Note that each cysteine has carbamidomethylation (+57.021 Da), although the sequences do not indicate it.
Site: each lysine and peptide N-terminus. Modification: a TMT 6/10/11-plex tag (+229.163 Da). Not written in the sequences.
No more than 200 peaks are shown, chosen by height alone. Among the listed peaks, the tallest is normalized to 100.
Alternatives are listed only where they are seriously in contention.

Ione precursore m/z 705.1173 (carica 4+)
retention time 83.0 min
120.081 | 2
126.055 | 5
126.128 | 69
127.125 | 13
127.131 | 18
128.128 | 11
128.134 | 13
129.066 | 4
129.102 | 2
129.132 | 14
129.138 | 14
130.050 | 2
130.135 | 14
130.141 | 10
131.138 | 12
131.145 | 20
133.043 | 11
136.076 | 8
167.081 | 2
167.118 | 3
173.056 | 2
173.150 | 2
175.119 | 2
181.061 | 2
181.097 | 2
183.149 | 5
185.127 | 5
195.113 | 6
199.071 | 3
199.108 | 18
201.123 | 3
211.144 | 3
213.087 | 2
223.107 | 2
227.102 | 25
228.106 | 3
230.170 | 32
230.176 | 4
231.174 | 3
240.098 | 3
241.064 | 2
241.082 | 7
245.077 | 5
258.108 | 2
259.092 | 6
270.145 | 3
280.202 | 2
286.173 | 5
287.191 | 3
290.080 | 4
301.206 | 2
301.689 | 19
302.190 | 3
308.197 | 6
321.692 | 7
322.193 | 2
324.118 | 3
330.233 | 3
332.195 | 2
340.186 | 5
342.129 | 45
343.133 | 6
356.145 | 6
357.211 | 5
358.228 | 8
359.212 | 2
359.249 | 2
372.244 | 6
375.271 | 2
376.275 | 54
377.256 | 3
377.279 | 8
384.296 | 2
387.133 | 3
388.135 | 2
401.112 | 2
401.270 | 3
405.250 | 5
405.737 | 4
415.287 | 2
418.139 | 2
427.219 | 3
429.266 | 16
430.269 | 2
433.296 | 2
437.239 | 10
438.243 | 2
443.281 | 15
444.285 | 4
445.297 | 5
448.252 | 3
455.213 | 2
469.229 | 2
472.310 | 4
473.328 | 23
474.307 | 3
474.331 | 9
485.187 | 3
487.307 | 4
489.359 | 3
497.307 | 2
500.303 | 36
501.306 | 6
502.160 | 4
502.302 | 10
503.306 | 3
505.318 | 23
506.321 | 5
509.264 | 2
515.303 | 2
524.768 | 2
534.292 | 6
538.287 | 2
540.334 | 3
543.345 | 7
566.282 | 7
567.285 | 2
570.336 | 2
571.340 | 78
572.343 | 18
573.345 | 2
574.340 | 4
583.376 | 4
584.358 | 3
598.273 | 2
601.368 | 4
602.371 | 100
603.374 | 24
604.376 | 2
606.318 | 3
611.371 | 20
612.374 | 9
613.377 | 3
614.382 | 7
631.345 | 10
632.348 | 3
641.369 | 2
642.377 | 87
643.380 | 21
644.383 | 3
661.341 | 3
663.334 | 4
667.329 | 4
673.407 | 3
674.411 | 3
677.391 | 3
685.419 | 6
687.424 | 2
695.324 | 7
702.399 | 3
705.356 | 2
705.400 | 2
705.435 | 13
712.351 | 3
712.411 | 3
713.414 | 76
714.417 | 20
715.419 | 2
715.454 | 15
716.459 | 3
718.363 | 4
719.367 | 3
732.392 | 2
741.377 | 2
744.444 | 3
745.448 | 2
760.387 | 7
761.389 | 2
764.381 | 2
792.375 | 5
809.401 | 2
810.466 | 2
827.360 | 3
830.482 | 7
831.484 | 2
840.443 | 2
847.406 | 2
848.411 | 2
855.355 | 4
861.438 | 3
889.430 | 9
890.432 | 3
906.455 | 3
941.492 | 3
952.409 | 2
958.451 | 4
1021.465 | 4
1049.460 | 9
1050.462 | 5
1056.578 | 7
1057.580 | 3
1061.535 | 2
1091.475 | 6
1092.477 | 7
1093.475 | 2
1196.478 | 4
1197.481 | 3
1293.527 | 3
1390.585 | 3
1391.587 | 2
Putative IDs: {"GAAAAAAPPPPIEEECPEDLPEK": "99%"}
Modified residues: only the fixed ones | Elemental formula: C118[13C]8H199N27[15N]2O41S | Mass error: +3.3 ppm | Intensity explained: 74% | Backbone bonds with an ion: 14 of 22 | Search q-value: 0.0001 | Protein: Retrotransposon-derived protein PEG10 (PEG10, Q86TG7) | Protein's organism: Homo sapiens | Observed mass: 2816.440 Da
Peak annotations: 126.128: reporter, 127.125: reporter, 127.131: reporter, 128.128: reporter, 128.134: reporter, 129.132: reporter, 129.138: reporter, 130.135: reporter, 130.141: reporter, 131.138: reporter, 131.145: reporter, 133.043: imm(C(cam)), 167.118: internal PP-CO, 183.149: internal PI-CO, 195.113: internal PP, 199.108: internal PE-CO, 211.144: internal PI, 227.102: internal PE, 228.106: internal PE iso1, 230.170: cleaved tag, 231.174: cleaved tag iso1, 241.082: internal EE-H2O, 245.077: internal ED, 259.092: internal EE, 287.191: b1, 290.080: internal EC, 301.689: y3++, 302.190: y3++ iso1, 308.197: internal PPI, 324.118: internal PED-H2O, 330.233: a2, 340.186: internal PIE, 342.129: internal PED, 343.133: internal PED iso1, 358.228: b2, 359.249: y1-NH3, 376.275: y1, 377.279: y1 iso1, 387.133: internal ECP, 388.135: internal EEE, 401.270: a3, 405.250: internal PPPI, 429.266: b3, 430.269: b3 iso1, 437.239: internal PPIE, 438.243: internal PPIE iso1, 455.213: internal PEDL, 469.229: internal PIEE, 472.310: a4, 487.307: y2-H2O, 500.303: b4, 501.306: b4 iso1, 502.160: internal CPED, 502.302: internal PPPPI, 503.306: internal PPPPI iso1, 505.318: y2, 506.321: y2 iso1, 534.292: internal PPPIE, 543.345: a5, 566.282: internal PPIEE, 567.285: internal PPIEE iso1, 571.340: b5, 572.343: b5 iso1, 573.345: b5 iso2, 584.358: y3-H2O, 598.273: internal PIEEE, 602.371: y3, 603.374: y3 iso1, 604.376: y3 iso2, 614.382: a6, 631.345: internal PPPPIE, 632.348: internal PPPPIE iso1, 642.377: b6, 643.380: b6 iso1, 644.383: b6 iso2, 663.334: internal PPPIEE, 685.419: a7, 695.324: internal PPIEEE, 713.414: b7, 714.417: b7 iso1, 715.419: b7 iso2, 715.454: y4, 716.459: y4 iso1, 810.466: b8, 830.482: y5, 831.484: y5 iso1, 1056.578: y7, 1057.580: y7 iso1

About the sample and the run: Species sampled: Homo sapiens. Recorded for this sample: run type: fraction series; material: cells; fraction: 1. The protease here was trypsin. Instrument and fragmentation method: Q Exactive HF, HCD.